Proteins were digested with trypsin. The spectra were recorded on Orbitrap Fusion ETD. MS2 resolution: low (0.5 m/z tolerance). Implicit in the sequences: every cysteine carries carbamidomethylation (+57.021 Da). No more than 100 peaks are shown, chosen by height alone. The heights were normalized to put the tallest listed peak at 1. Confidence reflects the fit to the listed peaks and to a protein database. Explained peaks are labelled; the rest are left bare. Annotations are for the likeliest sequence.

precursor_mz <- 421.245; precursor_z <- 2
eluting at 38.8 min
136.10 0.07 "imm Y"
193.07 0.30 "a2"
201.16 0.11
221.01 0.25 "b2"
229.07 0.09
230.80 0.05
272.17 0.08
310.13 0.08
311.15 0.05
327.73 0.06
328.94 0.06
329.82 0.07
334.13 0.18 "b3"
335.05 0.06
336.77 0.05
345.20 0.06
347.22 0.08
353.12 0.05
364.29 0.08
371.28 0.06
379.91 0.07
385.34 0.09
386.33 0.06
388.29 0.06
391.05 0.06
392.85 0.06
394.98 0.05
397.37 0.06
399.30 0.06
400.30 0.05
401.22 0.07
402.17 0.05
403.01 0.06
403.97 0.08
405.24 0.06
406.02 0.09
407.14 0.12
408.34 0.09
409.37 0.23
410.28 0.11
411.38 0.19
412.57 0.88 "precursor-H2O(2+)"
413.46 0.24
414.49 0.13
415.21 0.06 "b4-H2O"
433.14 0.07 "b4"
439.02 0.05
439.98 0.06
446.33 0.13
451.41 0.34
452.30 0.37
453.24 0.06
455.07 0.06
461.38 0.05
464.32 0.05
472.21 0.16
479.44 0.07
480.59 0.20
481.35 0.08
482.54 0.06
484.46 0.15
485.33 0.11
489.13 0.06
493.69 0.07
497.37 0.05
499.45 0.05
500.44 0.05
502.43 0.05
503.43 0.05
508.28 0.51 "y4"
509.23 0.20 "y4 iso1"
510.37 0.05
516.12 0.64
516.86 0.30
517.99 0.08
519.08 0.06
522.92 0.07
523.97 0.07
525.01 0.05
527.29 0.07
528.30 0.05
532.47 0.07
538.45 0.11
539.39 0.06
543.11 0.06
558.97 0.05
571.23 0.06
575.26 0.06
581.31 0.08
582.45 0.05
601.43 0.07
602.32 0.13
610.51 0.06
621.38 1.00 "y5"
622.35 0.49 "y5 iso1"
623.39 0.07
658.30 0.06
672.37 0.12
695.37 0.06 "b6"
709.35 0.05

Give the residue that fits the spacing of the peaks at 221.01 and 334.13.
The gap comes to 113.12. The residue that fits is leucine or isoleucine (L/I), residue mass 113.08.

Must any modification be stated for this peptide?
No, none to report.

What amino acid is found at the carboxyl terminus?
K = lysine.

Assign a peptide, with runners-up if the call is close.
GYLVYVK
Match confidence: 0.90

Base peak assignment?
It is y5 at m/z 621.38: the last 5 residues (LVYVK), charge 1+.

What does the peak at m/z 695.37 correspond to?
Peak m/z 695.37 -> b6: the first 6 residues (GYLVYV), charge 1+.

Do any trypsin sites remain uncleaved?
None present.

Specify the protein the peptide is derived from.
Oncostatin-M-specific receptor subunit beta (Osmr, O70458), residues 656 to 662.